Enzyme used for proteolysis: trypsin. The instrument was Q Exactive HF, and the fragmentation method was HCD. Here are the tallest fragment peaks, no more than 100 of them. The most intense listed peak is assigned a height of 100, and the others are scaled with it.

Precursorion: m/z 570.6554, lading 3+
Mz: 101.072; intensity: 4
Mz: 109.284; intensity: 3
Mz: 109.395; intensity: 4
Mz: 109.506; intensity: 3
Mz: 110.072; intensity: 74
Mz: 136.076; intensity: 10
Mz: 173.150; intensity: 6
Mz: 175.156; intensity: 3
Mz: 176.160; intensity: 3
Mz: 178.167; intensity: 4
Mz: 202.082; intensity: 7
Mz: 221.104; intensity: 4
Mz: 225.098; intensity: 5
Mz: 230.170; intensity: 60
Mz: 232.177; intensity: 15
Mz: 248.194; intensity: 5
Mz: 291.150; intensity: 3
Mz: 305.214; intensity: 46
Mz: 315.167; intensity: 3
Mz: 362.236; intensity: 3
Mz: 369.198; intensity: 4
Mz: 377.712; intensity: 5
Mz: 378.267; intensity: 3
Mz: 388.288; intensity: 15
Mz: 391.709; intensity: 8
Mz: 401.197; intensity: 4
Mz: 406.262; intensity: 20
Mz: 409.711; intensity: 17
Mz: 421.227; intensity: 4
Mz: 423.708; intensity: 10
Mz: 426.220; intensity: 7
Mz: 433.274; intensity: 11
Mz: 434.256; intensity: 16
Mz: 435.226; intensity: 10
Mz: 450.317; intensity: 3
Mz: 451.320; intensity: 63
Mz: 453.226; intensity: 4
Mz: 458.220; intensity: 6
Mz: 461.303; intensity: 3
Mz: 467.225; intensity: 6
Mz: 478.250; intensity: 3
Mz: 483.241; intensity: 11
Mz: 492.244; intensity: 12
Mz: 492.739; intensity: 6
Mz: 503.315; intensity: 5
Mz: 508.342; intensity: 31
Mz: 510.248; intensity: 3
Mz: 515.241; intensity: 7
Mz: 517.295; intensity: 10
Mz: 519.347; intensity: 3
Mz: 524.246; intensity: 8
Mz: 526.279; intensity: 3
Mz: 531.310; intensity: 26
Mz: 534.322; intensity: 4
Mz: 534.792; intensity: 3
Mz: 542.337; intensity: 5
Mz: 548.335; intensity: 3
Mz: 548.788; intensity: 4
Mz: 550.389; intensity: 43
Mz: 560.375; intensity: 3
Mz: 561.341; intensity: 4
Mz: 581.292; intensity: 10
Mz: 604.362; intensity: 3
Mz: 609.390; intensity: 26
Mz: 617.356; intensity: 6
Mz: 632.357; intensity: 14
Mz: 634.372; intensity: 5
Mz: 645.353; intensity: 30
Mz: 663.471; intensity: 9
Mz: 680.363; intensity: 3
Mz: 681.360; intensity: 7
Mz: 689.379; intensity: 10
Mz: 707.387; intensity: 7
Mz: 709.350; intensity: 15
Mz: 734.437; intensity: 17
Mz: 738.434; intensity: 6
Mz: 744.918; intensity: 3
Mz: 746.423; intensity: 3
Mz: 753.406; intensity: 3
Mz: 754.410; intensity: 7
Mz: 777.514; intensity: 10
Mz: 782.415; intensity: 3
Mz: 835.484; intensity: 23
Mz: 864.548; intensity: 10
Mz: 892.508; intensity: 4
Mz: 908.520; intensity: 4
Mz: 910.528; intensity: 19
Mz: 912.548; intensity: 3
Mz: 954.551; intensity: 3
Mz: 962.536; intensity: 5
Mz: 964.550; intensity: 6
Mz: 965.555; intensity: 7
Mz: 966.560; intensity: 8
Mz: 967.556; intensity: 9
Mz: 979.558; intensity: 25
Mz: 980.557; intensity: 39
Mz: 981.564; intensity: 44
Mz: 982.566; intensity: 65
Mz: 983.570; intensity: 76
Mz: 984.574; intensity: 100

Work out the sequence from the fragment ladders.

Given a precursor m/z of 570.6554 and a charge of 3+, the neutral mass equals 1708.944 Da.

y ions in order from the C-terminus, measured from water plus a proton (19.018):
y1 451.320: +432.302 = K(+304.21)
y2 550.389: +99.069 = V
y3 663.471: +113.082 = L/I
y4 777.514: +114.043 = N
y5 864.548: +87.034 = S
What remains between the final y ion and the whole peptide (MH+)? 845.40 = a stretch that the mass alone does not identify

The b ions, taken from the N-terminus, build up from a proton (1.007):
b1 434.256: +433.249 = E with the terminal +304.21
b2 581.292: +147.036 = M(+15.99)
b3 709.350: +128.058 = Q

Joining the ladders at b 709.350 and y 864.548: 137.06 = H

Spectrum assigned to [+304.2071]-EM[+15.9949]QHSNIVK[+304.2071] (calc. 1708.943 Da). The ladders do not distinguish L from I.

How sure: high
Annotated peaks: 451.32: y1; 550.39: y2; 663.47: y3; 777.51: y4; 864.55: y5; 434.26: b1; 581.29: b2; 709.35: b3; 423.71: b4^2; 467.23: b5^2; 524.25: b6^2; 984.57: y6-NH3; 517.30: b2-CH4SO; 645.35: b3-CH4SO; 782.42: b4-CH4SO; 458.22: b5-H2O^2; 515.24: b6-H2O^2; 406.26: a1; 681.36: a3; 315.17: internal SNI; 101.07: Q immonium; 110.07: H immonium; 305.21: cleaved tag